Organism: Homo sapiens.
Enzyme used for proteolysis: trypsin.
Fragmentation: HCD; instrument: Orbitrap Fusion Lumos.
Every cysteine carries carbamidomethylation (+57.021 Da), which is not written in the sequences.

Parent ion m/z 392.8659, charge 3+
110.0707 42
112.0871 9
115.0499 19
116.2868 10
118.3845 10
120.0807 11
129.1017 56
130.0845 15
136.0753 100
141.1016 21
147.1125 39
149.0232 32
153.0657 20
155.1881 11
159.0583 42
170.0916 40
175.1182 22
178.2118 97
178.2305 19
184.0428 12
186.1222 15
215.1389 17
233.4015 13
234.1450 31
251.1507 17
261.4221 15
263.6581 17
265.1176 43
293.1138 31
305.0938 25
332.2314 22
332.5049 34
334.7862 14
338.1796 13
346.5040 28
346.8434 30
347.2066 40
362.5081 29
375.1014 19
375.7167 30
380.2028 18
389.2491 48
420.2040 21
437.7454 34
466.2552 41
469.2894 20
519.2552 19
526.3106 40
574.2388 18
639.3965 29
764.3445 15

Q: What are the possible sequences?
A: NMYELHK(+114.04)K (almost certain)

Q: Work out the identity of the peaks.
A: immonium H = 110.0707, y1-H2O = 129.1017, y1-NH3 = 130.0845, immonium Y = 136.0753, y1 = 147.1125, y3++ = 263.6581, y5-H2O++ = 375.7167, y2 = 389.2491, y6++ = 466.2552, y3 = 526.3106, y4 = 639.3965

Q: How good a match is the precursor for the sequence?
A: Error +0.1 ppm vs. calculated m/z 392.8659.